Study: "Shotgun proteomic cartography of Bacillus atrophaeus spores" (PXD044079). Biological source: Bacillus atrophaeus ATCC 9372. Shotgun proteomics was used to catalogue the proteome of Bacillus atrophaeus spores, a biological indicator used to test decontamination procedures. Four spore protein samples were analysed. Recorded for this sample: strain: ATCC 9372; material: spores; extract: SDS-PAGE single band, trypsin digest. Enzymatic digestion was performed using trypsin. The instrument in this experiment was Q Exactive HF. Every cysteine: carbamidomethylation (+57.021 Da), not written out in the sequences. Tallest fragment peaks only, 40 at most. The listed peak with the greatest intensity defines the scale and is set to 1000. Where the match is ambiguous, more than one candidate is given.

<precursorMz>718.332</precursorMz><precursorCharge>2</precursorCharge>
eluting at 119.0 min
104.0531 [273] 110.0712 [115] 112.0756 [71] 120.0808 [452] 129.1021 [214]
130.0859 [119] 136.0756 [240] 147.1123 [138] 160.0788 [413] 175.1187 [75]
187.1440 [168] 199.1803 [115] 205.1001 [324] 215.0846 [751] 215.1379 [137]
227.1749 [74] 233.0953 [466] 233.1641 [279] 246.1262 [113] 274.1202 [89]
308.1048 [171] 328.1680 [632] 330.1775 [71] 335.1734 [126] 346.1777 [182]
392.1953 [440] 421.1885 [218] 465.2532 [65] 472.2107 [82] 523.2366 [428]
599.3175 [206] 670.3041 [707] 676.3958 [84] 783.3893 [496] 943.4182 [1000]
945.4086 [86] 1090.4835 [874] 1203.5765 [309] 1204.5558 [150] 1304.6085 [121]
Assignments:
147.1123 y1
335.1734 y3
392.1953 y4
523.2366 y5
670.3041 y6
783.3893 y7
943.4182 y8
472.2107 y8²⁺
1090.4835 y9
1203.5765 y10
1304.6085 y11
233.0953 b2
346.1777 b3
129.1021 y1-H2O
130.0859 y1-NH3
215.0846 b2-H2O
328.1680 b3-H2O
205.1001 a2
187.1440 internal TL-CO
215.1379 internal TL
246.1262 internal CI-CO
274.1202 internal CI
308.1048 internal FC
421.1885 internal LFC
104.0531 imm(M)
120.0808 imm(F)
Proposed peptide: MTLFCIFMGGMK
Estimated confidence: high, 99%
Mods: only the fixed ones | Molecular formula: C64H102N14O15S4 | Calculated mass: 1434.6532 Da | Intensity explained: 82% | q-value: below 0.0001 | Residues the ladder does not order: G10-M11